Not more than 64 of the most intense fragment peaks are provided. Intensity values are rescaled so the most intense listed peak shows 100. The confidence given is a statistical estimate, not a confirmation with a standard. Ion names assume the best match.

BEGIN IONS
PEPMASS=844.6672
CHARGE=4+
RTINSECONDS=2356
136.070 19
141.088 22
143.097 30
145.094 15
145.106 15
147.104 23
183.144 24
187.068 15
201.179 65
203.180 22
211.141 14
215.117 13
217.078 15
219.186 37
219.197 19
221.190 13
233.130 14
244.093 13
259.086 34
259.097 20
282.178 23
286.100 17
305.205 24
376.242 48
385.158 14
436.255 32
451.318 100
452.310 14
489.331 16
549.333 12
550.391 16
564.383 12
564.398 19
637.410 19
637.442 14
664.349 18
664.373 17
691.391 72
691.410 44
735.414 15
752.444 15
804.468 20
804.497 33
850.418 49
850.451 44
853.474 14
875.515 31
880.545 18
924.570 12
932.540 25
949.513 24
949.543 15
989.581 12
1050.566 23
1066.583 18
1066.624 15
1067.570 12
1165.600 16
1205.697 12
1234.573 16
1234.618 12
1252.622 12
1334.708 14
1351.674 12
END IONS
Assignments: {"451.32": "y1", "691.39": "b4", "376.24": "b1", "875.52": "b6", "932.54": "b7", "804.47": "b5", "637.41": "y3", "489.33": "b2", "550.39": "y2", "752.44": "y4", "735.41": "y4-NH3", "1205.70": "y9"}
Candidate: [iTRAQ8plex]-ALSDLAGGGSSDSNEADTFAPLAATN[Deamidated]SVK[iTRAQ8plex] [90%]
Modifications: an iTRAQ 8-plex tag on the N-terminus, deamidation on N26 and an iTRAQ 8-plex tag on K29
Chemical formula: C129[13C]14H231N37[15N]2O54
Mass error: -16.0 ppm
Cleavages seen: 11 of 28
Protein match: Nucleoside phosphorylase domain-containing protein (Ahy_B10g104911, A0A444X720)
Residues: 310-338
Taxon: Arachis hypogaea
Measured neutral mass: 3374.640 Da

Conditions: The sample was sourced from Arachis hypogaea. Conditions of this sample: run type: fraction series; material: shell; extract: high-pH reversed-phase peptide fraction; itraq channels: mixed treatment conditions. For digestion, trypsin was used. Acquisition instrument: TripleTOF 5600.